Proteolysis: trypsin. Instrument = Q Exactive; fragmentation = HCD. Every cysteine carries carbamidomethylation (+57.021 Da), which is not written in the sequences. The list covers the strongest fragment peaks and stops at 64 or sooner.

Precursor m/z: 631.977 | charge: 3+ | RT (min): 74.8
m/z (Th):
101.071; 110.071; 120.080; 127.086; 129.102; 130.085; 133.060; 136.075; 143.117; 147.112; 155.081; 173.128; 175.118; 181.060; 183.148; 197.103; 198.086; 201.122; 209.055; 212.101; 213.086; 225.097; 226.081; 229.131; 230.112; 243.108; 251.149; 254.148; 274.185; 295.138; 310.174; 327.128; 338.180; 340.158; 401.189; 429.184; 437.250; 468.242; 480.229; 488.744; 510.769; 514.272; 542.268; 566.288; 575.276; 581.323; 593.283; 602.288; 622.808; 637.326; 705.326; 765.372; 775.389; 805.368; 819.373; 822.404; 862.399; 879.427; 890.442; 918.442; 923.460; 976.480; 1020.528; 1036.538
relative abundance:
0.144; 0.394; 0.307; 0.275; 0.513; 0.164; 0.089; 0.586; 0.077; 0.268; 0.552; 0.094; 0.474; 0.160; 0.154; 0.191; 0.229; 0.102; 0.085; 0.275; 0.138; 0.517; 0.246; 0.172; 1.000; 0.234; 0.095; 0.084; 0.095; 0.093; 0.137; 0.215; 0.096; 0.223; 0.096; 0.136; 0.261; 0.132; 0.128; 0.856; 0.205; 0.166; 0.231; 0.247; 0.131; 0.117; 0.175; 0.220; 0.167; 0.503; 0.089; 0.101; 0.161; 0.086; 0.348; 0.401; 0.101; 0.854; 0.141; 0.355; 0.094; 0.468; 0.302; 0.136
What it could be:
- GFSHLYGGVPGGQAEYVR | 0.99
Modifications: none; Molecular formula: C86H124N24O25; Calculated mass: 1892.9169 Da; Matched intensity: 62%; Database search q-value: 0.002; Measured neutral mass: 1892.909 Da; Termini: one end was not made by the enzyme; Residues the ladder does not order: G1-H4, G12-Q13
Explained peaks:
175.118  y1
274.185  y2
437.250  y3
566.288  y4
637.326  y5
822.404  y7
879.427  y8
976.480  y9
488.744  y9(2+)
429.184  b4
542.268  b5
705.326  b6
819.373  b8
918.442  b9
862.399  y8-NH3
480.229  y9-NH3(2+)
401.189  b8-H2O(2+)
514.272  a5
890.442  a9
127.086  PG-CO internal
155.081  PG internal
197.103  SH-CO internal
212.101  PGG internal
225.097  SH internal
243.108  GGQ internal
251.149  HL internal
254.148  GVP internal
338.180  SHL internal
340.158  PGGQ internal
101.071  Q immonium
110.071  H immonium
120.080  F immonium
136.075  Y immonium